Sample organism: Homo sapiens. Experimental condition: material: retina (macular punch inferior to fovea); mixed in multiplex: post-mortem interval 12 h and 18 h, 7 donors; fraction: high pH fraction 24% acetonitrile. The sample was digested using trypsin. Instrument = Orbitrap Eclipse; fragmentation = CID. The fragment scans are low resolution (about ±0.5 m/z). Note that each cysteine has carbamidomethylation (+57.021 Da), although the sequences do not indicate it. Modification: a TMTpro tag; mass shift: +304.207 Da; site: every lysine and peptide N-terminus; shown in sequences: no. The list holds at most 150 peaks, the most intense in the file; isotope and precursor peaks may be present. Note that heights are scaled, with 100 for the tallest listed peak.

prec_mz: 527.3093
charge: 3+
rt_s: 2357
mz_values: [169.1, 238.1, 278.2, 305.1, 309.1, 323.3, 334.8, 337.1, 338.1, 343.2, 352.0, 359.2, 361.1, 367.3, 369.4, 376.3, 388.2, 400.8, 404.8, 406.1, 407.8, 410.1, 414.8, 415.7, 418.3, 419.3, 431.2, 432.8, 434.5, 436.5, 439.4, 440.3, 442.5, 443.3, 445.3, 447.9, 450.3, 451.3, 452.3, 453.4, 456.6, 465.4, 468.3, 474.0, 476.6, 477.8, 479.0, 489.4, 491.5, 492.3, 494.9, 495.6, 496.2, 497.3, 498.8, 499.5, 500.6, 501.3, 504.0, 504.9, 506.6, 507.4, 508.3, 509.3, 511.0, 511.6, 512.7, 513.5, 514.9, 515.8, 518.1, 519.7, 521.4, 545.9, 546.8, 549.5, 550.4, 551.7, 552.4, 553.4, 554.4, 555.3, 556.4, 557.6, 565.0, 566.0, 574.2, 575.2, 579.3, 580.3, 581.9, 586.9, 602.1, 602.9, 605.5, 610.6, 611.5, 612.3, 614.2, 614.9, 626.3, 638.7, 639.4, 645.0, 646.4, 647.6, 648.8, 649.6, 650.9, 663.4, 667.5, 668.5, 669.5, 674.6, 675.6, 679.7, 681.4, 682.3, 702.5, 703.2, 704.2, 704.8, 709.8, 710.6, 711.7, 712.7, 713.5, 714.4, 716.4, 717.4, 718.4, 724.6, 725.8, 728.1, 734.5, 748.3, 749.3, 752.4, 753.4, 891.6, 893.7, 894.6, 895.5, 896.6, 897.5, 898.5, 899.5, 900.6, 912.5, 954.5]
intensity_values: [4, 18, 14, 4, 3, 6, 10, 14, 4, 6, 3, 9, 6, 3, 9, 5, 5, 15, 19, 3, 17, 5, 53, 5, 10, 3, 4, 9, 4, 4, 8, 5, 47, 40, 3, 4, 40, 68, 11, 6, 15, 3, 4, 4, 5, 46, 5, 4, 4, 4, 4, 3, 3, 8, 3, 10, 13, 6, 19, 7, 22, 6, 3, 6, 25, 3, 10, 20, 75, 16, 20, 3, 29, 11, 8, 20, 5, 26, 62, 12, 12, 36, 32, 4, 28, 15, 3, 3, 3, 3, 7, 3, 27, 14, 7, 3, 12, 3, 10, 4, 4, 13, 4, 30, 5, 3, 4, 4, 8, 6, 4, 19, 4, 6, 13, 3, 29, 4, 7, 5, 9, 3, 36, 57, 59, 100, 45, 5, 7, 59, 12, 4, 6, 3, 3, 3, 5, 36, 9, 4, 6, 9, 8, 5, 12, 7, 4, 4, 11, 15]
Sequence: LHLCAETK (confident)
PTMs: only the fixed ones
Precursor mass error: +0.7 ppm
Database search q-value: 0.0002
Protein match: Pleckstrin homology domain-containing family B member 1 (PLEKHB1, Q9UF11)
Location: 106-113
Organism: Homo sapiens
Neutral mass: 1578.906 Da
Order taken from the database: none
Assigned peaks: 514.9 (b6++), 451.3 (y1), 552.4 (y2), 414.8 (b4++), 450.3 (b5++), 752.4 (y4), 555.3 (b2), 681.4 (y3), 521.4 (precursor-H2O+++), 513.5 (y6++), 668.5 (b3), 456.6 (y5++), 278.2 (b2++), 553.4 (y2 isotope), 452.3 (y1 isotope), 912.5 (y5), 418.3 (b1), 334.8 (b3++), 753.4 (y4 isotope), 663.4 (y3-H2O), 682.3 (y3 isotope), 669.5 (b3 isotope), 419.3 (b1 isotope)